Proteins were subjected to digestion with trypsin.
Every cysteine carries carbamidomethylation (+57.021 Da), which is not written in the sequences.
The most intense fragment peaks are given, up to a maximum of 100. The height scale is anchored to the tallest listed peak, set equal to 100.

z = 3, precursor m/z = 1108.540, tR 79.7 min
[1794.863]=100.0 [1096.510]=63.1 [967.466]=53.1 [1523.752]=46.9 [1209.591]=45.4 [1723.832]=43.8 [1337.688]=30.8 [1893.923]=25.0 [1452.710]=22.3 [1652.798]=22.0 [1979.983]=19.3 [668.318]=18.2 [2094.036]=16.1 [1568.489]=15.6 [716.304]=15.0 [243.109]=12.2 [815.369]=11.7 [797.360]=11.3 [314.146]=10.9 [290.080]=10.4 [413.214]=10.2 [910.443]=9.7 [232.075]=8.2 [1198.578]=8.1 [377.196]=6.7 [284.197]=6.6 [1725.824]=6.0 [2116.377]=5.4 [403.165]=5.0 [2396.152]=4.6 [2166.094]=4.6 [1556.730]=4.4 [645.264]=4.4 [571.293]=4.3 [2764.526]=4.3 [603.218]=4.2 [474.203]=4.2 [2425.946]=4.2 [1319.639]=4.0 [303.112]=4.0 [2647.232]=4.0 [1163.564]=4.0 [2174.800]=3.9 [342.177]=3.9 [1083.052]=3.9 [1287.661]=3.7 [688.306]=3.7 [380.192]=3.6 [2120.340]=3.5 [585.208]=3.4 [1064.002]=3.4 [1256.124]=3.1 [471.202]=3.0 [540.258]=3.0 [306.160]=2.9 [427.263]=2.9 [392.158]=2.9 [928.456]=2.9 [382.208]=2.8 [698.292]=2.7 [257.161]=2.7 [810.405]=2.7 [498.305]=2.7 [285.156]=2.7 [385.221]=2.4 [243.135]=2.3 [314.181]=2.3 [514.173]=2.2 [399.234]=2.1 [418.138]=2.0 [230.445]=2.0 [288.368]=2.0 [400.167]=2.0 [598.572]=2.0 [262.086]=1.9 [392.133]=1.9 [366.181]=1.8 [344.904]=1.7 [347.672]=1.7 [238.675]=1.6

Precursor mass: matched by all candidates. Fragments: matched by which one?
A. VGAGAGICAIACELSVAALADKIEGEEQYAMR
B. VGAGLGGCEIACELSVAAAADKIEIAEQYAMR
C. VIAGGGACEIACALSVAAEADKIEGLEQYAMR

The answer is C, VIAGGGACEIACALSVAAEADKIEGLEQYAMR. b and y ions with a match: 13 for A, 6 for B and 24 for C.

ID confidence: 99%
Assigned peaks: {"306.160": "y2", "377.196": "y3", "540.258": "y4", "668.318": "y5", "797.360": "y6", "910.443": "y7", "967.466": "y8", "1096.510": "y9", "1209.591": "y10", "1337.688": "y11", "1452.710": "y12", "1523.752": "y13", "1652.798": "y14", "1723.832": "y15", "1794.863": "y16", "1893.923": "y17", "2094.036": "y19", "1083.052": "y20^2", "2396.152": "y22", "1198.578": "y22^2", "1319.639": "y24^2", "284.197": "b3", "815.369": "b9", "928.456": "b10", "232.075": "internal AC", "243.109": "internal AGGG", "243.135": "internal EI", "262.086": "internal CE-28", "290.080": "internal CE", "303.112": "internal ACA", "403.165": "internal CEI", "418.138": "internal GACE", "474.203": "internal ACEI"}